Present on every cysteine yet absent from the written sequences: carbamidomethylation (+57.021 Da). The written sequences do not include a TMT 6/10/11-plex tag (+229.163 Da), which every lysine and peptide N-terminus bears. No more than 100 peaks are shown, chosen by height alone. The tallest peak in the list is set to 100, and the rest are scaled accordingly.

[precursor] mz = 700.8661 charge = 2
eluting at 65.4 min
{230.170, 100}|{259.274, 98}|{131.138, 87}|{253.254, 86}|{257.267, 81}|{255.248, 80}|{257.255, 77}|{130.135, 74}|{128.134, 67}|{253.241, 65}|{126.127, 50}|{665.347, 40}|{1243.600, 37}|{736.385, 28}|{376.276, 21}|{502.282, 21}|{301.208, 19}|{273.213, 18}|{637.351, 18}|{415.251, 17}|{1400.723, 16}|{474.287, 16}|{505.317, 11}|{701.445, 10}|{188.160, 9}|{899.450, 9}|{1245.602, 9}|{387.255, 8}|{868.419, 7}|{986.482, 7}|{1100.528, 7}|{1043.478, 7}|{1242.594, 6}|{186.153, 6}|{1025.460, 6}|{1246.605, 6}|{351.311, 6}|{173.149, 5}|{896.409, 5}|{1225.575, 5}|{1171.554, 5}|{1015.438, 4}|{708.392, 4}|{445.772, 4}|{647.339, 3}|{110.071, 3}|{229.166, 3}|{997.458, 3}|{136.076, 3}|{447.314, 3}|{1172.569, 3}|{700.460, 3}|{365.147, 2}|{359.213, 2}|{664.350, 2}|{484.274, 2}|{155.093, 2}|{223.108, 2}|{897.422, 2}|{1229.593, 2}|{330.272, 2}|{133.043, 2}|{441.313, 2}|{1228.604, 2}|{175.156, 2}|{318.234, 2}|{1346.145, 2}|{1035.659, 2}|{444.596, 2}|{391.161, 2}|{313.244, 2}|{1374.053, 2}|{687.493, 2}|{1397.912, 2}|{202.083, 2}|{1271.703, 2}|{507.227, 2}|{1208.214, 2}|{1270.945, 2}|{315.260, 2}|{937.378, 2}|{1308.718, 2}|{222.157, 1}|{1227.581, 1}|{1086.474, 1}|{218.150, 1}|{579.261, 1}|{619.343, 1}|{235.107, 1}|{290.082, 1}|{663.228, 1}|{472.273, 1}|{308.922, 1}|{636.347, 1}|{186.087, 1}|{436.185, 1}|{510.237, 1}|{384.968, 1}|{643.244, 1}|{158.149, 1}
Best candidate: ANSYACEK 0.99
Mods: only the fixed ones
Error: +0.4 ppm
Matched intensity: 49%
Source protein: Perilipin-2 (MGAL_10B009849, A0A8B6C3Q2)
Protein positions: 86-93
Species: Mytilus galloprovincialis
Neutral mass: 1399.718 Da
Order not shown by the fragments: none
Fragment assignments: 126.127 (tag reporter), 128.134 (tag reporter), 130.135 (tag reporter), 131.138 (tag reporter), 133.043 (immonium C(cam)), 136.076 (immonium Y), 230.170 (intact tag), 273.213 (a1), 301.208 (b1), 365.147 (internal-NSY), 376.276 (y1), 387.255 (a2), 415.251 (b2), 436.185 (internal-NSYA), 474.287 (a3), 484.274 (b3-H2O), 502.282 (b3), 505.317 (y2), 637.351 (a4), 647.339 (b4-H2O), 665.347 (b4), 708.392 (a5), 736.385 (b5), 868.419 (a6), 896.409 (b6), 899.450 (y5), 986.482 (y6), 997.458 (a7), 1025.460 (b7), 1100.528 (y7), 1400.723 (precursor)

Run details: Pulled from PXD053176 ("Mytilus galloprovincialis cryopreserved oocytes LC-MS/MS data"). Sample organism: Mytilus galloprovincialis. Recorded for this sample: material: oocytes; multiplexed conditions: seawater control, DMSO 1.5 M, ethylene glycol 1.5 M, each cryoprotectant with flash freezing or monitored slow freezing; fraction: 3. Proteins were digested with trypsin. Instrument for these spectra: LTQ Orbitrap Elite.